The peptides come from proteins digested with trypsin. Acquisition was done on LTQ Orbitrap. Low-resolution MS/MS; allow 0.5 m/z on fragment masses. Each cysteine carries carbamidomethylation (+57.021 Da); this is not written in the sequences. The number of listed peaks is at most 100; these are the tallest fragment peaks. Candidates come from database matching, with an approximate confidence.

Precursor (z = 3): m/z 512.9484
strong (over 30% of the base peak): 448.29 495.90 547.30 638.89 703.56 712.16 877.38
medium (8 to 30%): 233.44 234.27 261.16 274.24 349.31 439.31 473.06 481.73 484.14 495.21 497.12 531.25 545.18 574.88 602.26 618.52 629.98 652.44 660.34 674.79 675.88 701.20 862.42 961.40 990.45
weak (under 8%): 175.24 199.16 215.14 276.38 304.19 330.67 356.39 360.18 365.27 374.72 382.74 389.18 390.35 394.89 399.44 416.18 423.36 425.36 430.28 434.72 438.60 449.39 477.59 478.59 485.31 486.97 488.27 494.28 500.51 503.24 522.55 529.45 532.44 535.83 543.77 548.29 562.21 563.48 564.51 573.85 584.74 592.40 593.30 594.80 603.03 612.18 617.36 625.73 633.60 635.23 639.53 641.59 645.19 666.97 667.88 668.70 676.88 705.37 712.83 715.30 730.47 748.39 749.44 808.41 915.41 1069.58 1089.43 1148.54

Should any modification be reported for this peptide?
The answer is no.

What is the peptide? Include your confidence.
LFKPFDELVVDSK - confident, 99%

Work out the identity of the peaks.
ion	m/z
y2	234.27
b2	261.16
y5^2+	274.24
y3	349.31
b3	389.18
b7^2+	439.31
y4	448.29
y4 13C	449.39
b8^2+	495.90
b9^2+	545.18
y5	547.30
y5 13C	548.29
y10^2+	574.88
y11-18^2+	629.98
y11^2+	638.89
b11^2+	652.44
y6	660.34
y12-18^2+	703.56
y12^2+	712.16
b6	748.39
b6 13C	749.44
b7	877.38
b8	990.45
y10	1148.54